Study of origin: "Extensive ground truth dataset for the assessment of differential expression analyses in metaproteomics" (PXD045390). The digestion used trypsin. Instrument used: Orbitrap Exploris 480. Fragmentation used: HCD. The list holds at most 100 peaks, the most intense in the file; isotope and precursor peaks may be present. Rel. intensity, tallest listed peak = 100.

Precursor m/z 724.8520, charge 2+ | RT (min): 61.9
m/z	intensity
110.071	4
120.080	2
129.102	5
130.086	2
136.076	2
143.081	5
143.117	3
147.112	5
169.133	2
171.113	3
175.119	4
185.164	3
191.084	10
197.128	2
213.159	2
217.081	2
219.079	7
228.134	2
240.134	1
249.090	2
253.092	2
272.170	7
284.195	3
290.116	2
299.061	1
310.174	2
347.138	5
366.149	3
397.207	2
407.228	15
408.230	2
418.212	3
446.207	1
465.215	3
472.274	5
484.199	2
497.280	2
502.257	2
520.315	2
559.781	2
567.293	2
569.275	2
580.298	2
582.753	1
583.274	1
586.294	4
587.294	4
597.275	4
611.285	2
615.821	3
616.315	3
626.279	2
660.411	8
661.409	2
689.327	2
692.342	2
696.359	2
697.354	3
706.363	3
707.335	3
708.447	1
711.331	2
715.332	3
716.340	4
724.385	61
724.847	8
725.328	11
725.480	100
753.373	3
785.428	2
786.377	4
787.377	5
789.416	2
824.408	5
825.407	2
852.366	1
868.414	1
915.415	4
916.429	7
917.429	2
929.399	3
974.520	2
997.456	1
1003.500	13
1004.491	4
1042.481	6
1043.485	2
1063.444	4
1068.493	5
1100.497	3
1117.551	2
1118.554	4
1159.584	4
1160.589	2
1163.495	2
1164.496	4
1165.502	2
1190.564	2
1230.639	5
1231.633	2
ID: SMAGVSMQHIPYK
P(correct): 0.99
PTMs: none; Monoisotopic mass: 1447.6952 Da; Precursor mass error: -4.0 ppm; Share of listed intensity explained: 25%; Bonds covered: 9 of 12
Explained peaks:
* 110.07 = imm H
* 129.10 = y1-18
* 130.09 = y1-17
* 136.08 = imm Y
* 147.11 = y1
* 191.08 = a2
* 219.08 = b2
* 228.13 = int(AGV)
* 290.12 = b3
* 310.17 = y2
* 347.14 = b4
* 407.23 = y3
* 408.23 = y3+i
* 418.21 = a5
* 446.21 = b5
* 484.20 = int(SMQH)
* 502.26 = y8^2
* 520.32 = y4
* 580.30 = y10^2
* 615.82 = y11^2
* 716.34 = precursor-17^2
* 785.43 = y6
* 929.40 = b9
* 1003.50 = y8
* 1042.48 = b10
* 1043.49 = b10+i
* 1159.58 = y10
* 1160.59 = y10+i
* 1230.64 = y11
* 1231.63 = y11+i
Likely co-fragmented peptide: GIITM(+15.99)EAEGAGEPR/2 at m/z 723.85, with b2 171.11, y1 175.12, y2 272.17, b3 284.20, y6 586.29, y7 715.33, y8 786.38, y9 915.42, y11 1163.50